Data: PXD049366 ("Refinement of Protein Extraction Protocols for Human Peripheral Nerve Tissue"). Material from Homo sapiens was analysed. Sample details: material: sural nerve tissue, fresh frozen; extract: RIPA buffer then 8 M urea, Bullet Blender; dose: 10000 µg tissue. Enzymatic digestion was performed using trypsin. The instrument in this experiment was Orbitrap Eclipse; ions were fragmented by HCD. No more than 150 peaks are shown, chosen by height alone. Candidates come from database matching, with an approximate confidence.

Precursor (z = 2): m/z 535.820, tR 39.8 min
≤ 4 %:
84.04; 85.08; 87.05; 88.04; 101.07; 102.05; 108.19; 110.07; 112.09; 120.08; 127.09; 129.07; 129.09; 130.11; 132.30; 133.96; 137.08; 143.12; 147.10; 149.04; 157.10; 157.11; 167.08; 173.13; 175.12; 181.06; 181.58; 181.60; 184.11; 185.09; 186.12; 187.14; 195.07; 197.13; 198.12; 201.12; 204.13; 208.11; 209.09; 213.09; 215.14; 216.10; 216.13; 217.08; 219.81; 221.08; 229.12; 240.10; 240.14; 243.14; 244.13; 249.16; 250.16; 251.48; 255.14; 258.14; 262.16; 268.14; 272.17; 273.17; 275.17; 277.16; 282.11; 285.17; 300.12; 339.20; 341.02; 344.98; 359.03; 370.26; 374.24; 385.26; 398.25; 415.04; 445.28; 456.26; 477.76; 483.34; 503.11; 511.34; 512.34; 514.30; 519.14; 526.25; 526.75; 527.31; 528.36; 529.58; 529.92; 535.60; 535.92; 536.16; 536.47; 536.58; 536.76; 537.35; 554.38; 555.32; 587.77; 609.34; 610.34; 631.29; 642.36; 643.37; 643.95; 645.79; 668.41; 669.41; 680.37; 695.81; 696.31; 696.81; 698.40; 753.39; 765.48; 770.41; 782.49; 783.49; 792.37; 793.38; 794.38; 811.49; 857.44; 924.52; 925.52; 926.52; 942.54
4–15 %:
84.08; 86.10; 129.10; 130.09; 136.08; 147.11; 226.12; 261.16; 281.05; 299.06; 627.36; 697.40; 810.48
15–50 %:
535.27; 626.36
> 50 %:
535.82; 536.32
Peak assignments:
m/z 84.04: imm Q-NH3
m/z 84.08: imm K-NH3
m/z 85.08: imm K-NH3 isotope
m/z 86.10: imm L/I
m/z 87.05: imm N
m/z 88.04: imm D
m/z 101.07: imm Q
m/z 112.09: imm R-NH3
m/z 129.10: y1-H2O
m/z 130.09: y1-NH3
m/z 130.11: y1-H2O isotope
m/z 147.11: y1
m/z 244.13: y2-NH3
m/z 261.16: y2
m/z 262.16: y2 isotope
m/z 268.14: b2-NH3
m/z 285.17: b2
m/z 370.26: a3
m/z 374.24: y3
m/z 398.25: b3
m/z 445.28: y4
m/z 483.34: a4
m/z 511.34: b4
m/z 512.34: b4 isotope
m/z 527.31: precursor-NH3²⁺
m/z 535.82: precursor²⁺
m/z 536.32: precursor²⁺ isotope
m/z 609.34: b5-NH3
m/z 610.34: b5-NH3 isotope
m/z 626.36: b5
m/z 627.36: b5 isotope
m/z 669.41: a6
m/z 680.37: b6-NH3
m/z 697.40: b6
m/z 698.40: b6 isotope
m/z 782.49: a7
m/z 783.49: a7 isotope
m/z 810.48: b7
m/z 811.49: b7 isotope
m/z 924.52: b8
What it could be:
  RQIIDAINK [very strong, 99%]
Modified residues: none; Explained intensity: 67%; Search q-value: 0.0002; Protein match: Collagen alpha-3(VI) chain (COL6A3, P12111); Location: 1700-1708; Species: Homo sapiens